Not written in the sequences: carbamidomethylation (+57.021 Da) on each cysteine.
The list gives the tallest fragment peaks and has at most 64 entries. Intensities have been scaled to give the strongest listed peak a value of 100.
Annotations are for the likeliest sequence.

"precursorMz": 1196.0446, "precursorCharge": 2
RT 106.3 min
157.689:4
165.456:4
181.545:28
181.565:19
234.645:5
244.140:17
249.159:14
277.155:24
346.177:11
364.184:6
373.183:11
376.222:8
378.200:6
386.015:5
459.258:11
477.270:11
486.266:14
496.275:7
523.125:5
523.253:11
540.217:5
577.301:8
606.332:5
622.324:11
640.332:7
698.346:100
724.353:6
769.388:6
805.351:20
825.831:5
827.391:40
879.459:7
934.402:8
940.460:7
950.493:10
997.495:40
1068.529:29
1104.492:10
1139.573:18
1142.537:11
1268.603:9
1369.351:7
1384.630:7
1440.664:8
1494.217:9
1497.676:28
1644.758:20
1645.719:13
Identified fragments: y6 at 805.351 | y7 +E at 934.402 | y9 +GL at 1104.492 | b2 +LY at 277.155 | b3 +V at 376.222 | b4 +T at 477.270 | b5 +Y at 640.332 | b4-H2O at 459.258 | b5-H2O at 622.324 | b6-H2O at 769.388 | a2 at 249.159
Proposed peptide: LYVTYFGGDEAAGLEP[+15.9949]DLECR
Conf.: long shot, 35%

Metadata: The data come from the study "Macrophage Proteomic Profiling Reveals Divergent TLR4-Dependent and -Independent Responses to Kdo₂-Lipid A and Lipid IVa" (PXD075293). Taxon: Mus musculus. Immortalized mouse bone-marrow-derived macrophages were stimulated with hexa-acylated Kdo2-lipid A or tetra-acylated lipid IVa extracellularly, by transfection, or by Pam3CSK4 priming followed by transfection (non-canonical inflammasome stimulation), and profiled by label-free proteomics. These runs are a pilot comparing acyloxyacyl hydrolase (AOAH) knockout and wild-type macrophages under double stimulation with Kdo2-lipid A. Conditions of this sample: strain: immortalized bone-marrow-derived macrophages (iBMDM); material: cells; genotype: wild type; treatment: Pam3CSK4 priming then transfected Kdo2-lipid A (double stimulation); time: 6 h priming then 24 h transfection. Proteins were proteolysed with trypsin. Acquired on LTQ Orbitrap Elite with HCD.